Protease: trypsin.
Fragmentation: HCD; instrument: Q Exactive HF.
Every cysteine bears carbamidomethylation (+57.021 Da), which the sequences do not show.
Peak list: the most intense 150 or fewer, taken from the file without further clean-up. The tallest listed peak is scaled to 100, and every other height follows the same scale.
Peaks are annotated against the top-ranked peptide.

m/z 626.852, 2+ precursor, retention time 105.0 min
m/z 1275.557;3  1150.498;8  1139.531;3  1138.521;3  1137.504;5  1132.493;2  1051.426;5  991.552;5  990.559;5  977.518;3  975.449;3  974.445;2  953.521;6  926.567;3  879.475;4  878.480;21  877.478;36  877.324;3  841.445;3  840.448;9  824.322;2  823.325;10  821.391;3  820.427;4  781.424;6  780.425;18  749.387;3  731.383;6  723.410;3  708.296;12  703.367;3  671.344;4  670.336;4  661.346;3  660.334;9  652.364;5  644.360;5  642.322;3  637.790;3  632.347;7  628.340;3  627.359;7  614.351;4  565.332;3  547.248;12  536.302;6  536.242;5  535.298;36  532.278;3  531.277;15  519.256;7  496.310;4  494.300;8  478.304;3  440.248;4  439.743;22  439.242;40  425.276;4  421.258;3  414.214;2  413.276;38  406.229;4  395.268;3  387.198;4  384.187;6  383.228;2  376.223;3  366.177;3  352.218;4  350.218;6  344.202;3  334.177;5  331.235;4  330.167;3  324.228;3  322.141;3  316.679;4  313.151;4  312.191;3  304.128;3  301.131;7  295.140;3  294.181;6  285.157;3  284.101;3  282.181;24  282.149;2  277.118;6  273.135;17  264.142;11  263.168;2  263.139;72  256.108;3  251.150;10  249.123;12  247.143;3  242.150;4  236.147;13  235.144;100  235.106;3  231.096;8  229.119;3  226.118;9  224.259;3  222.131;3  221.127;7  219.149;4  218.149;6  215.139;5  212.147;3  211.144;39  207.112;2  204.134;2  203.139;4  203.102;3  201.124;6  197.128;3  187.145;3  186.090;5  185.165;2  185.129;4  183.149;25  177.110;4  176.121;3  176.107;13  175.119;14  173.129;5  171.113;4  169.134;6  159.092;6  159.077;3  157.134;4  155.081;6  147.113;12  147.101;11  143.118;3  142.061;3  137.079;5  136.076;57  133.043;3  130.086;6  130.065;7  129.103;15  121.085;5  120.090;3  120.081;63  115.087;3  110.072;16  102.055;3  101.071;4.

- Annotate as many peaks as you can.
  y1 147.113; y2 218.149; y3 331.235; y4 494.300; y5 565.332; y6 652.364; y7 723.410; y8 780.425; y9 877.478; y9^2 439.242; y10 990.559; b2 263.139; b3 376.223; y1-H2O 129.103; y1-NH3 130.086; y2-NH3 201.124; a2 235.144; internal PGA 226.118; internal SAY-H2O 304.128; internal PGAS 313.151; internal SAY 322.141; internal PGASA 384.187; internal PGASAY 547.248; imm(Y) 136.076; imm(Y)+i 137.079; a2+i 236.147; b2+i 264.142; y9^2+i 439.743; y9^2+2i 440.248; y8+i 781.424; y9+i 878.480

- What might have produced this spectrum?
  YVLPGASAYLAK
ID confidence: very high
Also possible: none in contention

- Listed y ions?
  y1, y2, y3, y4, y5, y6, y7, y8, y9 and y10.

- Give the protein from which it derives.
  Uncharacterized protein (CHLRE_03g176600v5, A0A2K3DXH3), residues 88 to 99.

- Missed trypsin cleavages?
  Count: 0.